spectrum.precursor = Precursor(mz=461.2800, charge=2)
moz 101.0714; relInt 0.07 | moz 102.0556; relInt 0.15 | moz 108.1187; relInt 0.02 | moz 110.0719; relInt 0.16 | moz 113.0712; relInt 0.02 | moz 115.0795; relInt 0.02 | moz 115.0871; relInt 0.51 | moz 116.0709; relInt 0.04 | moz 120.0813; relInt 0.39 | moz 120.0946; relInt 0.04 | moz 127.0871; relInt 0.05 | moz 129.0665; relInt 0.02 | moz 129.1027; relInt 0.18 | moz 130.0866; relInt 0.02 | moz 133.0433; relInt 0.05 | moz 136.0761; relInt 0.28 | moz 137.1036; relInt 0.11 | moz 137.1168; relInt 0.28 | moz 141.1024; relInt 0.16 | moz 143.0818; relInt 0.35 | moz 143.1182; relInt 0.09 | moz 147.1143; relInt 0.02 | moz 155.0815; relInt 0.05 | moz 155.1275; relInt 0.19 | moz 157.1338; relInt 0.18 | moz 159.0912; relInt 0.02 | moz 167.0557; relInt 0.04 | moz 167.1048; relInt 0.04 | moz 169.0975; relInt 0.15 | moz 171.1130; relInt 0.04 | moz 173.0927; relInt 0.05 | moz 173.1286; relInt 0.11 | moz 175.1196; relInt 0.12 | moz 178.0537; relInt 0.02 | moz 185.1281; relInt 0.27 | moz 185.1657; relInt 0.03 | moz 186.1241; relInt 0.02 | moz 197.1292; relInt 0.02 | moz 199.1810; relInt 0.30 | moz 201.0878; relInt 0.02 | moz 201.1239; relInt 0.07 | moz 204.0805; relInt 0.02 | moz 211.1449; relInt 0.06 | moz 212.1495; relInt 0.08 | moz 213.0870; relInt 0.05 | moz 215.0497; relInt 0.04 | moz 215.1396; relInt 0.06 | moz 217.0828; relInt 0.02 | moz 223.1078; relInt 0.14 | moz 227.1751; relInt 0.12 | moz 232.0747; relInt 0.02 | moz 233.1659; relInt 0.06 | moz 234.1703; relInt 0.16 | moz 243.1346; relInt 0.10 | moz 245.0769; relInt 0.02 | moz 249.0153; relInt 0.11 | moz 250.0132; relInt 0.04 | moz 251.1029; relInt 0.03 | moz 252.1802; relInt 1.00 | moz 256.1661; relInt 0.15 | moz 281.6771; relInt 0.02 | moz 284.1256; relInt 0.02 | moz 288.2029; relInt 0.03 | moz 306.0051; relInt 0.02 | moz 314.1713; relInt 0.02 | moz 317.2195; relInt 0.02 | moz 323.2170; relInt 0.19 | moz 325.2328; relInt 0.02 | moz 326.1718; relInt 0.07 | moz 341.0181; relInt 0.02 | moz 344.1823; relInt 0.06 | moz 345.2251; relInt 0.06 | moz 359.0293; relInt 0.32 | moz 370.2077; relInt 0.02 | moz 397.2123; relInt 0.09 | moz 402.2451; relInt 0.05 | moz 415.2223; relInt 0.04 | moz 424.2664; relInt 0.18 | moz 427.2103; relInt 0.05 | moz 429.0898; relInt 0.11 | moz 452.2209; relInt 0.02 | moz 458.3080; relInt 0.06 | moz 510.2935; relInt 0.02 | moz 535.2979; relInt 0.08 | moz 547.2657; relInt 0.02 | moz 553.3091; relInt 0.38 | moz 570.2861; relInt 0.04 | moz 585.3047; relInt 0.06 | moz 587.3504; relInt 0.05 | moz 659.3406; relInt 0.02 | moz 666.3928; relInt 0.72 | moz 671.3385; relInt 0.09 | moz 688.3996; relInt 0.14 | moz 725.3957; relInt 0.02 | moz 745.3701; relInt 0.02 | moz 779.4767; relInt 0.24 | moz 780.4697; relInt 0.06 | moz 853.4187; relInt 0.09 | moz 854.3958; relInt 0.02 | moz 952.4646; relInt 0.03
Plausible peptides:
1. AAILETAPK[Label:13C(6)15N(2)] (99%)
Mods: a heavy SILAC label on K9; Mass error: +3.5 ppm; Intensity explained: 45%; Cleavages seen: 7 of 8; Protein: Ribosome-binding protein 1 (RRBP1, Q9P2E9); Observed mass: 920.545 Da
Fragment assignments: imm E = 102.0556 | a2 = 115.0871 | y1-H2O = 137.1168 | b2 = 143.0818 | y1 = 155.1275 | y2-H2O = 234.1703 | y2 = 252.1802 | b3 = 256.1661 | y3 = 323.2170 | int LET-H2O = 326.1718 | int LET = 344.1823 | int LETA = 415.2223 | y4 = 424.2664 | y5-H2O = 535.2979 | y5 = 553.3091 | y6 = 666.3928 | y7 = 779.4767

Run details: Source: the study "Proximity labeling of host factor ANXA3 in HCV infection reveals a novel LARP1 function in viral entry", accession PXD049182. SILAC-labeled Huh7.5 cells, biotin labeling, streptavidin pull-down of mixed light/heavy lysates, SDS-PAGE and in-gel trypsin digestion; nanoAcquity C18 60 min gradient, Q Exactive DDA top15 HCD. Sample details: organism: Homo sapiens; hepatitis C virus; strain: Huh7.5; material: cell lysate streptavidin pull-down; extract: biotinylated proteins, streptavidin enrichment, in-gel trypsin digest. The protease here was trypsin. MS instrument: Q Exactive | fragmentation: HCD.